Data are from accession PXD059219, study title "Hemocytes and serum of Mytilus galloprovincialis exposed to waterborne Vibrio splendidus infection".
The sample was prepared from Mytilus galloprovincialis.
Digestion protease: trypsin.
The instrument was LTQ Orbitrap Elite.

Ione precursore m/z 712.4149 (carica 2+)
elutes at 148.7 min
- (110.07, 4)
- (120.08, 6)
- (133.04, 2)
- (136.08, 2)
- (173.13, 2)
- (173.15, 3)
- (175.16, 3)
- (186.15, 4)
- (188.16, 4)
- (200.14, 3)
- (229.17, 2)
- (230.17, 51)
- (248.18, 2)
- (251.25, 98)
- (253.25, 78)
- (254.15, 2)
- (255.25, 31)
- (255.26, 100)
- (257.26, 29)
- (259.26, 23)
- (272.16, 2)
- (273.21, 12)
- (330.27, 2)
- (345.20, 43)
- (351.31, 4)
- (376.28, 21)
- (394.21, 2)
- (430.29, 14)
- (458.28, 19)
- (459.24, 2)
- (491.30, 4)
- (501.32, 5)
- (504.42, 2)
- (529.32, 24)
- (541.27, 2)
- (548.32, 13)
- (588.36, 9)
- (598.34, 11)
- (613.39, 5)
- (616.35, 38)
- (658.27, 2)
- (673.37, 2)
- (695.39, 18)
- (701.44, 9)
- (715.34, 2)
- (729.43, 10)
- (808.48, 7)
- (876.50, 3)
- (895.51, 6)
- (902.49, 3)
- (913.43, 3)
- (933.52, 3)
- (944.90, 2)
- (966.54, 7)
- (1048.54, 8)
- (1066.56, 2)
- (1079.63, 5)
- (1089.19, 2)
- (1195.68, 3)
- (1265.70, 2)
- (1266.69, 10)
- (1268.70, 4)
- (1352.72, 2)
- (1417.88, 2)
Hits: {"[TMT6plex]-DLASIFGDK[TMT6plex]": "99%"}
Formula: C59[13C]8H108N12[15N]2O19 | Error: +2.0 ppm | Matched intensity: 42% | Backbone bonds with an ion: 8 of 8 | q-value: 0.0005 | Protein's organism: Mytilus galloprovincialis | Precursor neutral mass: 1422.815 Da
Identified fragments: 120.08 (F immonium), 230.17 (cleaved tag), 254.15 (int(LAS-18)), 272.16 (int(LAS)), 345.20 (b1), 376.28 (y1), 430.29 (a2), 458.28 (b2), 491.30 (y2), 501.32 (a3), 529.32 (b3), 548.32 (y3), 588.36 (a4), 598.34 (b4-18), 616.35 (b4), 695.39 (y4), 701.44 (a5), 729.43 (b5), 808.48 (y5), 876.50 (b6), 895.51 (y6), 933.52 (b7), 966.54 (y7), 1048.54 (b8), 1079.63 (y8)